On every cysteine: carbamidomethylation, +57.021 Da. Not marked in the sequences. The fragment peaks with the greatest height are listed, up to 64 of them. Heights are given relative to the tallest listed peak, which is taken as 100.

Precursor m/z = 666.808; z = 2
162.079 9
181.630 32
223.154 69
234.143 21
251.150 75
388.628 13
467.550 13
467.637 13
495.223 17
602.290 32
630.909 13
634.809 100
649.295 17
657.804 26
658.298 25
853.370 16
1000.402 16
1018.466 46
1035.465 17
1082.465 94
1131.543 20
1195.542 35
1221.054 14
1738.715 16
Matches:
- HLDEATGEM(+15.99)VSK (confidence 99%)
Elemental formula: C54H89N15O22S
Calculated mass: 1331.6027 Da
Share of listed intensity explained: 79%
Backbone bonds with an ion: 6 of 11
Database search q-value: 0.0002
Taxon: Saccharomyces cerevisiae
Neutral mass: 1331.601 Da
Specificity: one end was not made by the enzyme
Order taken from the database: D3-E4, A5-E8, S11-K12
Identified fragments:
y2 234.143
y10 1082.465
y11 1195.542
b2 251.150
b4 495.223
b8 853.370
b9 1000.402
y10-CH4SO 1018.466
y11-CH4SO 1131.543
b6-H2O 649.295
b10-CH4SO 1035.465
a2 223.154
parent-CH4SO^2 634.809
parent-H2O^2 657.804
parent-NH3^2 658.298

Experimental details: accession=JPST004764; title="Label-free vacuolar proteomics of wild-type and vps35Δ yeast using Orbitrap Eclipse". Organism: Saccharomyces cerevisiae. Experimental condition: strain: BY4741; material: isolated vacuoles; genotype: wild type; time: stationary phase. Protease used: trypsin. Recorded with HCD fragmentation (instrument: Orbitrap Eclipse).